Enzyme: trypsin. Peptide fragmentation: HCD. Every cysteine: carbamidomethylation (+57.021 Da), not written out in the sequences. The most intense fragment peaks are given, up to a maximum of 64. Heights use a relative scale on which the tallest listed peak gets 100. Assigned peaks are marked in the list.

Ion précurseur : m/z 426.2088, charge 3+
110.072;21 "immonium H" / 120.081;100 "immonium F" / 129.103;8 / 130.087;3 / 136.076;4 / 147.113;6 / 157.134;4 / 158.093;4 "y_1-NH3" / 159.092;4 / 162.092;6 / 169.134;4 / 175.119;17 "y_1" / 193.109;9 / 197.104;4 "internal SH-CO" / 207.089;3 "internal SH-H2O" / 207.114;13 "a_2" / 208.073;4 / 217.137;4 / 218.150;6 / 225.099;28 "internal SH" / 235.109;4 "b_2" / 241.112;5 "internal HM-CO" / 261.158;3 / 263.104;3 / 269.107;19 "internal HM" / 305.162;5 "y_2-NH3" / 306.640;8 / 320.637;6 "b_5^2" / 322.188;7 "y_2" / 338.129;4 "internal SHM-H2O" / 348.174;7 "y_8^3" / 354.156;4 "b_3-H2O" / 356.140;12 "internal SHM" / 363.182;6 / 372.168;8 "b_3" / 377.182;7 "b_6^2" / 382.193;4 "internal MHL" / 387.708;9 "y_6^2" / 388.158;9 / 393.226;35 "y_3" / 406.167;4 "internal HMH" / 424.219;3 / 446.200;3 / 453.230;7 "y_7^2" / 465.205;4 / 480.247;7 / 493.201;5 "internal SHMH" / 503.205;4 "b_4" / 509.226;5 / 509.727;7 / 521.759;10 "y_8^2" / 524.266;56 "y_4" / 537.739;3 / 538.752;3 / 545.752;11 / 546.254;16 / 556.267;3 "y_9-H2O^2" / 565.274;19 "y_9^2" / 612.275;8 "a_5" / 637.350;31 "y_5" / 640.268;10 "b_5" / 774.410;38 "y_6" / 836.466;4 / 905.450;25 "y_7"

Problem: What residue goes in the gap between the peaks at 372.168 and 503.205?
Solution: They sit 131.037 apart, and that matches methionine (M) (residue mass 131.040).

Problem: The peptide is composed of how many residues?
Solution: It has 10 residues.

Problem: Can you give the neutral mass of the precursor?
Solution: Taking the proton mass 1.00728 off the m/z and then multiplying by 3 gives 1275.605 Da.

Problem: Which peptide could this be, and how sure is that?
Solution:
1. FSHMHLMAFR (0.99)